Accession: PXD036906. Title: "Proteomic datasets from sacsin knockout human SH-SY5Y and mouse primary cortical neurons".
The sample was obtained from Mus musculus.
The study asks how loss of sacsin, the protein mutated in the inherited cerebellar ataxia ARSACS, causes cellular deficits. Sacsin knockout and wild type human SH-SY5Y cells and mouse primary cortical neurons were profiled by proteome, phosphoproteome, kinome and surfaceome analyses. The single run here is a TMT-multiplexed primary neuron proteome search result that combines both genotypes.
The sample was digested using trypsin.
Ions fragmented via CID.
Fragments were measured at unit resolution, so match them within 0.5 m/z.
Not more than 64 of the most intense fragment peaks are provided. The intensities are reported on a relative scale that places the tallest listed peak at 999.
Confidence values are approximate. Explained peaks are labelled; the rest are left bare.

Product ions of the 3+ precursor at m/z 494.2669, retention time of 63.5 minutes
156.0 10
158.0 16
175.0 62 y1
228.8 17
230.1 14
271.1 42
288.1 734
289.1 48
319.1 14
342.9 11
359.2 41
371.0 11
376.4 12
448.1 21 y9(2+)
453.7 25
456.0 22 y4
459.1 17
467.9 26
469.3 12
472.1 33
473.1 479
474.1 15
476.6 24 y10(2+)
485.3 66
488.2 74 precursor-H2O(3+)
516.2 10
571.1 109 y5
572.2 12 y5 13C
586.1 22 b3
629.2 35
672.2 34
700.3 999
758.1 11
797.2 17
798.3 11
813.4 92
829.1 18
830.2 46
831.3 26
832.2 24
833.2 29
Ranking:
#1 (tmt)-IWGPGGLDHSGR, 90%
Mods: a TMT 6/10/11-plex tag on the N-terminus; Calculated mass: 1479.7786 Da; Intensity explained: 10%; Source protein: Cell migration-inducing and hyaluronan-binding protein (Cemip, Q8BI06); Species: Mus musculus; Observed mass: 1479.779 Da